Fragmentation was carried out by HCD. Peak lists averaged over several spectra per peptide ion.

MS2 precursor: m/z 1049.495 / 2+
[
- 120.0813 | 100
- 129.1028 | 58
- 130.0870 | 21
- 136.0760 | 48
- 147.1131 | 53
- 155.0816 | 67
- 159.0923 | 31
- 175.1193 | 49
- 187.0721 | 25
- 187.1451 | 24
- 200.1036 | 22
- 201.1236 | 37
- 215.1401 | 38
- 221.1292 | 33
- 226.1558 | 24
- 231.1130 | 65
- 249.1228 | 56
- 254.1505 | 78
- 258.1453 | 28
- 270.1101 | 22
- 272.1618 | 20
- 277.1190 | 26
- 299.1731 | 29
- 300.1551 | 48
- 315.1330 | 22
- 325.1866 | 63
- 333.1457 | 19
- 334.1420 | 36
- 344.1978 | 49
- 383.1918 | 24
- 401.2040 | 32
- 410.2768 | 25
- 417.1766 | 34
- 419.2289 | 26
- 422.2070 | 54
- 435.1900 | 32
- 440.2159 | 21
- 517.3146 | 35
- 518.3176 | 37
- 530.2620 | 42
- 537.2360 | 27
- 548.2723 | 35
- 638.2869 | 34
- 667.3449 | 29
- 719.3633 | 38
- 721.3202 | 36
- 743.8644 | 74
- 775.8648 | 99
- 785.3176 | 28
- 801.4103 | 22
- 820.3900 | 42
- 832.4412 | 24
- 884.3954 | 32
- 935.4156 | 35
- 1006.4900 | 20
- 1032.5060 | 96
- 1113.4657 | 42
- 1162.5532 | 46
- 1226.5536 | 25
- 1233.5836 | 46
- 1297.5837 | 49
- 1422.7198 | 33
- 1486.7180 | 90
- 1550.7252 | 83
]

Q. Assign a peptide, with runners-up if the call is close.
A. FTLGEPGVALNDVM(ox)TDM(ox)QK
P(correct): 99%

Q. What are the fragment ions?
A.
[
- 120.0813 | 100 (immonium F)
- 129.1028 | 58 (y1-H2O)
- 130.0870 | 21 (y1-NH3)
- 136.0760 | 48 (?)
- 147.1131 | 53 (y1)
- 155.0816 | 67 (?)
- 159.0923 | 31 (?)
- 175.1193 | 49 (?)
- 187.0721 | 25 (?)
- 187.1451 | 24 (?)
- 200.1036 | 22 (?)
- 201.1236 | 37 (?)
- 215.1401 | 38 (?)
- 221.1292 | 33 (a2)
- 226.1558 | 24 (?)
- 231.1130 | 65 (b2-H2O)
- 249.1228 | 56 (b2)
- 254.1505 | 78 (int PGV)
- 258.1453 | 28 (y2-NH3)
- 270.1101 | 22 (?)
- 272.1618 | 20 (int TLG)
- 277.1190 | 26 (?)
- 299.1731 | 29 (int ALN)
- 300.1551 | 48 (int LGE)
- 315.1330 | 22 (?)
- 325.1866 | 63 (int PGVA)
- 333.1457 | 19 (?)
- 334.1420 | 36 (?)
- 344.1978 | 49 (b3-H2O)
- 383.1918 | 24 (int EPGV)
- 401.2040 | 32 (int TLGE)
- 410.2768 | 25 (?)
- 417.1766 | 34 (?)
- 419.2289 | 26 (b4)
- 422.2070 | 54 (y3)
- 435.1900 | 32 (?)
- 440.2159 | 21 (?)
- 517.3146 | 35 (?)
- 518.3176 | 37 (?)
- 530.2620 | 42 (b5-H2O)
- 537.2360 | 27 (y4)
- 548.2723 | 35 (b5)
- 638.2869 | 34 (y5)
- 667.3449 | 29 (?)
- 719.3633 | 38 (?)
- 721.3202 | 36 (y6-CH4SO)
- 743.8644 | 74 (y14-CH4SO²⁺)
- 775.8648 | 99 (y14²⁺)
- 785.3176 | 28 (y6)
- 801.4103 | 22 (b8)
- 820.3900 | 42 (y7-CH4SO)
- 832.4412 | 24 (?)
- 884.3954 | 32 (y7)
- 935.4156 | 35 (y8-CH4SO)
- 1006.4900 | 20 (?)
- 1032.5060 | 96 (?)
- 1113.4657 | 42 (y9)
- 1162.5532 | 46 (y10-CH4SO)
- 1226.5536 | 25 (y10)
- 1233.5836 | 46 (y11-CH4SO)
- 1297.5837 | 49 (y11)
- 1422.7198 | 33 (?)
- 1486.7180 | 90 (y14-CH4SO)
- 1550.7252 | 83 (y14)
]

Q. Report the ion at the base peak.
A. Ion immonium F is the peak at m/z 120.0813: the immonium ion of phenylalanine.

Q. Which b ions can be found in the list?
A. b2, b4, b5 and b8.

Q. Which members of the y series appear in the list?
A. y1, y3, y4, y5, y6, y7, y9, y10, y11 and y14.

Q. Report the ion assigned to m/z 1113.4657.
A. That peak, m/z 1113.4657, is y9: the last 9 residues (NDVMTDMQK), charge 1+.